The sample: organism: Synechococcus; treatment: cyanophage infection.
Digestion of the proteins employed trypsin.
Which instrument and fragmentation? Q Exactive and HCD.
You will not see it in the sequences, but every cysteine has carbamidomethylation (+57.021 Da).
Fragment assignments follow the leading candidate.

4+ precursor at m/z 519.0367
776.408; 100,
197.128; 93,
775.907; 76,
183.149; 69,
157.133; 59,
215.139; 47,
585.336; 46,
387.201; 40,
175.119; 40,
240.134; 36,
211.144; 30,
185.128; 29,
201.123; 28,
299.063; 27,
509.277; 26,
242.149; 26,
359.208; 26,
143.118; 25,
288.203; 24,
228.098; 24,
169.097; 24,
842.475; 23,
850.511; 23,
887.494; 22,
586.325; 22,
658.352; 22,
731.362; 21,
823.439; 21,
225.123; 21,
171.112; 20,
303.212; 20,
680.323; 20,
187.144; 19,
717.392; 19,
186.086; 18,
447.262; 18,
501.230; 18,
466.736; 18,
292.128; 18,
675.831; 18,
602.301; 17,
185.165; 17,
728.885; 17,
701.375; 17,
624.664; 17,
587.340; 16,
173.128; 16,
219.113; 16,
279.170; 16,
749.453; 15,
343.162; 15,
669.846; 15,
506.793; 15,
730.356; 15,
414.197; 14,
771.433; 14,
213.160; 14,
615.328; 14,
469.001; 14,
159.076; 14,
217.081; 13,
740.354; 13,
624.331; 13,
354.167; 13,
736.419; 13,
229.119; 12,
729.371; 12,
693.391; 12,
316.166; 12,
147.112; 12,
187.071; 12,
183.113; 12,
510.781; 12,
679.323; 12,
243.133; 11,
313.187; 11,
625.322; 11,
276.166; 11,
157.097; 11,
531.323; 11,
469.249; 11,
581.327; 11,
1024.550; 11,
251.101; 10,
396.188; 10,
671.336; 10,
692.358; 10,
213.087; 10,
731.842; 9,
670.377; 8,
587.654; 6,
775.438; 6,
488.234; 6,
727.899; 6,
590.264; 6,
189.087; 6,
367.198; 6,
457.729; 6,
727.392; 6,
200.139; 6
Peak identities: y13 2+ isotope 776.408, y13 2+ 775.907, a2 157.133, y1 175.119, b2 185.128, y8 887.494, y14-H2O 2+ 823.439, y2 303.212, y6 717.392, b3 313.187, y4 531.323, y9 1024.550, y15 3+ 587.654, y12 2+ isotope 727.899, y12 2+ 727.392
Sequence: ALQPLPDKWHGLADVEKR - secure, 99%
Modifications: none
Molecular formula: C94H149N27O26
Calculated monoisotopic mass: 2072.1167 Da
Precursor error: +0.5 ppm
Backbone bonds with an ion: 10 of 17
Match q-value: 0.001
Residues the ladder does not order: A1-L2, P4-L5, D7-W9, G11-L12, A13-D14, V15-E16